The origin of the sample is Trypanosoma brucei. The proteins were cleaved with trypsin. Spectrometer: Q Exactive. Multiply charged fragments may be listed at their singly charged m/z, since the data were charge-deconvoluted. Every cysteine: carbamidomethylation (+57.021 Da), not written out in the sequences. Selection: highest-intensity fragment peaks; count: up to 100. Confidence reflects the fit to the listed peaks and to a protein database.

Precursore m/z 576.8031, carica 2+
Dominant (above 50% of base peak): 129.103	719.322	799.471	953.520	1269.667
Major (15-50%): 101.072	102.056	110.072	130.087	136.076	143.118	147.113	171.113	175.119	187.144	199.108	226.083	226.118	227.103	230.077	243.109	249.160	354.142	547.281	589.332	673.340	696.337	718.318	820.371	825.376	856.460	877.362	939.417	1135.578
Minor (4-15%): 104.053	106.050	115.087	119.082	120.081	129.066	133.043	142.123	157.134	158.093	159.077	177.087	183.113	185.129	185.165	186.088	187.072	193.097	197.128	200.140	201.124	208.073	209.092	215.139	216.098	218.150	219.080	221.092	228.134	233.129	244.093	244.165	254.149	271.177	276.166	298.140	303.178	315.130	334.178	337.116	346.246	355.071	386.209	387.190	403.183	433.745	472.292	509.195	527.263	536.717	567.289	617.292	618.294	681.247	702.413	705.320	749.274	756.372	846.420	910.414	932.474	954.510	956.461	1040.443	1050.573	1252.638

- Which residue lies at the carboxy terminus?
  The residue is lysine (K).

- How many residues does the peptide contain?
  A total of 10 residues.

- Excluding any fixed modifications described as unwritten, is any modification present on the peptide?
  Yes, the peptide is modified: cyclisation to pyroglutamate on the N-terminus.

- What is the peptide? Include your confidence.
  (-17.03)-QNQPLNEAKK [90%] or (-17.03)-QNQPLNEKAK [5%]

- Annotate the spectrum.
  101.07 Imm-Q; 102.06 Imm-E; 129.10 y1-H2O; 130.09 y1-NH3; 147.11 y1; 208.07 b2-H2O; 226.08 b2; 337.12 b3-NH3; 346.25 y3; 354.14 b3; 589.33 y5; 702.41 y6; 799.47 y7

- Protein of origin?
  Uncharacterized protein (Tb10.61.1970, Q388D4), residues 28 to 37.

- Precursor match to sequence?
  Theoretical m/z = 576.8040, thus error = -1.6 ppm.